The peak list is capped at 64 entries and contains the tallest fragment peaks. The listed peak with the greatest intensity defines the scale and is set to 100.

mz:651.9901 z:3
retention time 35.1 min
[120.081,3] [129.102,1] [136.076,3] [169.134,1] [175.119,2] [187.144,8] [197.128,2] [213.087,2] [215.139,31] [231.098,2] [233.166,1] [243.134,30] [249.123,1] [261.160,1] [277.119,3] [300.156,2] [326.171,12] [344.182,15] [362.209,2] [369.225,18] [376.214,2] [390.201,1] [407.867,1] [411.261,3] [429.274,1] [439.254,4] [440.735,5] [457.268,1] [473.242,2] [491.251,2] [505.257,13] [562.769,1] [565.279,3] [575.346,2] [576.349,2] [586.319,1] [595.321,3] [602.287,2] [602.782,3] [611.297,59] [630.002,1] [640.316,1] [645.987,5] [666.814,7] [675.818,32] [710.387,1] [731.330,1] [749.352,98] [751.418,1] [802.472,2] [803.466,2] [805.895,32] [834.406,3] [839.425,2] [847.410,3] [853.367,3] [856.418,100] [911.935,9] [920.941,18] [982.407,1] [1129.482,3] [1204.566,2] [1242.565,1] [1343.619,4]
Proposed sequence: IETLFEPDEERPEPPR, secure, 99%
Mods: none
Formula: C86H132N22O30
Calculated mass: 1952.9480 Da
Mass error: +0.3 ppm
Share of listed intensity explained: 90%
Cleavages seen: 13 of 15
Neutral mass: 1952.948 Da
Peak annotations:
m/z 120.081: imm(F)
m/z 175.119: y1
m/z 213.087: int(PD)
m/z 215.139: a2
m/z 231.098: int(ET)
m/z 233.166: int(LF-CO)
m/z 243.134: b2
m/z 249.123: int(FE-CO)
m/z 261.160: int(LF)
m/z 277.119: int(FE)
m/z 326.171: b3-H2O
m/z 344.182: b3
m/z 362.209: int(TLF)
m/z 369.225: y3
m/z 376.214: y6^2
m/z 390.201: int(LFE)
m/z 429.274: a4
m/z 439.254: b4-H2O
m/z 440.735: y7^2
m/z 457.268: b4
m/z 491.251: int(ETLF)
m/z 505.257: y8^2
m/z 562.769: y9^2
m/z 586.319: b5-H2O
m/z 595.321: y5
m/z 602.287: y10-H2O^2
m/z 602.782: y10-NH3^2
m/z 611.297: y10^2
m/z 645.987: parent-H2O^3
m/z 666.814: y11-H2O^2
m/z 675.818: y11^2
m/z 749.352: y12^2
m/z 751.418: y6
m/z 805.895: y13^2
m/z 847.410: y14-H2O^2
m/z 856.418: y14^2
m/z 911.935: y15-H2O^2
m/z 920.941: y15^2
m/z 1204.566: y10-NH3

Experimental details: Sample conditions: run type: standard. Frag. method: HCD. Sample: chemically synthesised peptides.